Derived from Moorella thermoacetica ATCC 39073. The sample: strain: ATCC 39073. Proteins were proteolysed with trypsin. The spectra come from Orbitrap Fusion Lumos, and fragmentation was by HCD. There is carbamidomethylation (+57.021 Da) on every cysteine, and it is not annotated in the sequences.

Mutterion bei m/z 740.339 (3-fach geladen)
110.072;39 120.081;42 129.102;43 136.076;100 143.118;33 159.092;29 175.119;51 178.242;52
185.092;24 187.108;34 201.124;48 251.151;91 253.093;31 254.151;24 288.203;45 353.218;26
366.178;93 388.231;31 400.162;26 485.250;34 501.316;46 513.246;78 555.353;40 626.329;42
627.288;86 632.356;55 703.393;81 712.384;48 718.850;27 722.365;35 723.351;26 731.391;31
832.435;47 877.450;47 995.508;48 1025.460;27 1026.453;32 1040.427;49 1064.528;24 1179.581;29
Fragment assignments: 175.119: y1 +R; 388.231: y3 +VN; 501.316: y4 +L; 632.356: y5 +M; 703.393: y6 +A; 832.435: y7 +E; 995.508: y8 +Y; 1179.581: y10 +PS; 1040.427: b7; 1064.528: y9-H2O; 110.072: imm(H); 120.081: imm(F); 136.076: imm(Y); 159.092: imm(W)
Putative IDs:
  FWYHNYEPSYEAMLVNR 0.99
Mods: none
Elemental formula: C104H139N25O28S
Theoretical neutral mass: 2217.9942 Da
Intensity explained: 37%
Bonds covered: 8 of 16